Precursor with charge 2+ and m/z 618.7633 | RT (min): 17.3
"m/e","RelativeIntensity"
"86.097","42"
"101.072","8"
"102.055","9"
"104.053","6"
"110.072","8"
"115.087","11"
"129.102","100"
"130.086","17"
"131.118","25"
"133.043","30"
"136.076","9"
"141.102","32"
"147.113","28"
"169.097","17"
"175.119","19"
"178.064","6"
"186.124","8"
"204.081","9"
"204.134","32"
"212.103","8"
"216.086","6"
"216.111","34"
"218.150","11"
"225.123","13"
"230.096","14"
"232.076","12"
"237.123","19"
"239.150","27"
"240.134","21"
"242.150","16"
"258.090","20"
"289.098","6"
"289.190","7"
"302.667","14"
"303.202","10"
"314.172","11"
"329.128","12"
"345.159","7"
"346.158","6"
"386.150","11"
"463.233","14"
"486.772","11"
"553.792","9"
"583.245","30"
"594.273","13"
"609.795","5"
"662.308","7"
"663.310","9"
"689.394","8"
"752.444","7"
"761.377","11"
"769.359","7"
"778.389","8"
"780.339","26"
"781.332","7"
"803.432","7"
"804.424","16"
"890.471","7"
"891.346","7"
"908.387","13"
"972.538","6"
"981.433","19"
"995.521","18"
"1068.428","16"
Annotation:
129.10  y1-H2O
141.10  a2
204.13  y2
583.25  y10++
133.04  imm(C(cam))
147.11  y1
780.34  y7
130.09  y1-NH3
169.10  b2
1068.43  y9
463.23  y4
594.27  y5
329.13  b3
386.15  internal PC[Carbamidomethyl]Q
303.20  y3
102.06  imm(E)
186.12  y2-H2O
101.07  imm(Q)
104.05  imm(M)
Peptide: APC[Carbamidomethyl]QGEMC[Carbamidomethyl]VGK (0.99)
Calculated mass: 1235.5097 Da | Cleavages seen: 9 of 10 | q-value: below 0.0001 | Precursor neutral mass: 1235.512 Da | Stretches of unproven order: G5-E6

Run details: Organism: Echinococcus multilocularis. Sample conditions: material: metacestode vesicle tissue; method: nanoLC C18, Q Exactive, data-dependent label-free. Cleavage enzyme: trypsin. Tandem mass spectra were obtained by HCD.